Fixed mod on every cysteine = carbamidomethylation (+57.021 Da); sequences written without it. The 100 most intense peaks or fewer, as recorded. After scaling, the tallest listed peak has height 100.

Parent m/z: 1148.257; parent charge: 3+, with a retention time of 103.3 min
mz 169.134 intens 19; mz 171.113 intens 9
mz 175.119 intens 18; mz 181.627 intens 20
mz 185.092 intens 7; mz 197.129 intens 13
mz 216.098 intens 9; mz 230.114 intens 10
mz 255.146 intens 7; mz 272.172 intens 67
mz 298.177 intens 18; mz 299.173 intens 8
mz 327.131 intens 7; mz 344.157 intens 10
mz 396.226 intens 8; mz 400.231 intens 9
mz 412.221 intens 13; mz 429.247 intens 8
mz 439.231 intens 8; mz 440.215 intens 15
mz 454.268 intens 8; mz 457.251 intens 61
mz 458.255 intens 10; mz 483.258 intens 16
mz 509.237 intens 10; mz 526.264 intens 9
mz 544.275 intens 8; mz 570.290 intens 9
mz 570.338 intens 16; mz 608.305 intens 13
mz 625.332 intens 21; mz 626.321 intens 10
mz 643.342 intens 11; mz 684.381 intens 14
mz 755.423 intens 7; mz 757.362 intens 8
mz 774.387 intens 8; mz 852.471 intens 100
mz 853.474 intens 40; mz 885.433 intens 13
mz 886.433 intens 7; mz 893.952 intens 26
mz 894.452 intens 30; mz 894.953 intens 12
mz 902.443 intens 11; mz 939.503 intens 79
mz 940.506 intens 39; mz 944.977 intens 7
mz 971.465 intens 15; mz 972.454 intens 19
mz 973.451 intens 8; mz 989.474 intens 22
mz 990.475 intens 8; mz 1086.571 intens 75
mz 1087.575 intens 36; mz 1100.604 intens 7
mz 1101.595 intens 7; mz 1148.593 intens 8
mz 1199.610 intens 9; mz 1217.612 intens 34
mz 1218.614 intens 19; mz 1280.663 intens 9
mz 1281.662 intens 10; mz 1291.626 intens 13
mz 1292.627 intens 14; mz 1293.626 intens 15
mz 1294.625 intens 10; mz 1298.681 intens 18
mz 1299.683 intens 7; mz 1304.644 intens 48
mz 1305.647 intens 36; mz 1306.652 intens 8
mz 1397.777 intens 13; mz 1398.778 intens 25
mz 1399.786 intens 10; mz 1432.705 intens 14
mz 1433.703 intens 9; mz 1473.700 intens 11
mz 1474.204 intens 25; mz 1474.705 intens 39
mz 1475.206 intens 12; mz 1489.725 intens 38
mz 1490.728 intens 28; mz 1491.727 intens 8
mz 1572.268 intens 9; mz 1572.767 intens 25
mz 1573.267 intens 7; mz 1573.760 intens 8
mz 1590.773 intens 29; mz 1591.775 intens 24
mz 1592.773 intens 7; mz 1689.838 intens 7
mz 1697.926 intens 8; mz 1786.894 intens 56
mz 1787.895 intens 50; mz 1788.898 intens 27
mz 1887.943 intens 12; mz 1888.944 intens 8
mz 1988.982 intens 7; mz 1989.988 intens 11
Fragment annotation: 175.119 (y1 +R); 272.172 (y2 +P); 400.231 (y3 +Q); 457.251 (y4 +G); 570.338 (y5 +I); 684.381 (y6 +N); 755.423 (y7 +A); 852.471 (y8 +P); 939.503 (y9 +S); 1086.571 (y10 +F); 1217.612 (y11 +M); 1304.644 (y12 +S); 1432.705 (y13 +Q); 1489.725 (y14 +G); 1590.773 (y15 +T); 1689.838 (y16 +V); 1786.894 (y17 +P); 893.952 (y17++); 1887.943 (y18 +T); 1988.982 (y19 +T); 230.114 (b2 +QT); 344.157 (b3 +N); 544.275 (b5 +IS); 643.342 (b6 +V); 774.387 (b7 +M); 902.443 (b8 +Q); 989.474 (b9 +S); 1199.610 (b11 +PL); 1298.681 (b12 +V); 255.146 (y2-NH3); 1572.767 (y15-H2O); 885.433 (y17-NH3++); 327.131 (b3-NH3); 439.231 (b4-H2O); 440.215 (b4-NH3); 526.264 (b5-H2O); 625.332 (b6-H2O); 626.321 (b6-NH3); 757.362 (b7-NH3); 971.465 (b9-H2O); 972.454 (b9-NH3); 1280.663 (b12-H2O); 1281.662 (b12-NH3); 169.134 (internal-PV-CO); 171.113 (internal-IG); 185.092 (internal-SP); 197.129 (internal-PV); 216.098 (internal-TN); 298.177 (internal-SPL); 299.173 (internal-ANI); 396.226 (internal-PANI); 483.258 (internal-PVTGQ); 570.290 (internal-PVTGQS); 458.255 (y4 M+1); 853.474 (y8 M+1); 894.452 (y17++ M+1); 894.953 (y17++ M+2); 940.506 (y9 M+1); 973.451 (b9-NH3 M+1); 990.475 (b9 M+1); 1087.575 (y10 M+1); 1218.614 (y11 M+1); 1299.683 (b12 M+1); 1305.647 (y12 M+1); 1306.652 (y12 M+2); 1433.703 (y13 M+1); 1490.728 (y14 M+1); 1491.727 (y14 M+2); 1573.760 (y15-H2O M+1); 1591.775 (y15 M+1); 1592.773 (y15 M+2); 1787.895 (y17 M+1); 1788.898 (y17 M+2); 1888.944 (y18 M+1); 1989.988 (y19 M+1)
Match: QTNISVMQSPLVGVTTPVTGQSMFSPANIGQPR
Probability correct: 99%
Modified residues: none | Formula: C148H244N42O48S2 | Theoretical neutral mass: 3441.7385 Da | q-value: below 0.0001 | Neutral mass: 3441.749 Da | Order not fixed by the main ion series: Q1-T2, I4-S5, P10-L11, G13-V14

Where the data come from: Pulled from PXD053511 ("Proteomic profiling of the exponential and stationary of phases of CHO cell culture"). Organism of origin: Cricetulus griseus. The enzyme used for digestion was trypsin. MS instrument: Orbitrap Eclipse | fragmentation: HCD.